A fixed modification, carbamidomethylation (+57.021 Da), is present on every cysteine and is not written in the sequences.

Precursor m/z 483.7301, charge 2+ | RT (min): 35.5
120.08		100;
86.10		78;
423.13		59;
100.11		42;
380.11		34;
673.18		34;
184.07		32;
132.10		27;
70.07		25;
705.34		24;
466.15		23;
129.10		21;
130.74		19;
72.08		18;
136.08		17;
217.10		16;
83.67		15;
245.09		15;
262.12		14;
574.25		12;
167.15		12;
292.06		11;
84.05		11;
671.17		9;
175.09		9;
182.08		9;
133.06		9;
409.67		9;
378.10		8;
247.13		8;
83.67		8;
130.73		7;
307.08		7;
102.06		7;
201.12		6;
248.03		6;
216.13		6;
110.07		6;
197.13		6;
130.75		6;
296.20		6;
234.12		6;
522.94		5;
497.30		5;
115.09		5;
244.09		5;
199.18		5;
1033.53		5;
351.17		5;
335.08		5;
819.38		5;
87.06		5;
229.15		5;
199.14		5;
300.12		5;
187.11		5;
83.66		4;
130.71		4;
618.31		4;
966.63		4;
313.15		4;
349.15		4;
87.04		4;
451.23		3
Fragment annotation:
ion	m/z
y1 +L	132.10
y2 +D	247.13
y5 +KNE	618.31
y6 +S	705.34
y7 +N	819.38
b2 +FN	262.12
b3 +S	349.15
b2-NH3	245.09
b7-NH3(2+)	409.67
a2	234.12
immonium E-H2O	84.05
immonium L/I	86.10
immonium N	87.06
immonium E	102.06
immonium F	120.08
Putative IDs:
1. FNSKNEDL (very strong, 99%)
Elemental formula: C41H63N11O16
Calculated monoisotopic mass: 965.4454 Da
Mass error: +0.2 ppm
Organism: Homo sapiens
Neutral mass: 965.446 Da
Residues the ladder does not order: K4-E6

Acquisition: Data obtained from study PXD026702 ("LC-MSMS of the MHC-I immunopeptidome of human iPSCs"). The material is from Homo sapiens. The sample: strain: Fibro-iPSC; material: cells; treatment: untreated; extract: MHC class I immunoprecipitation (W6/32). No protease was used to prepare these peptides. These spectra were measured on Q Exactive HF.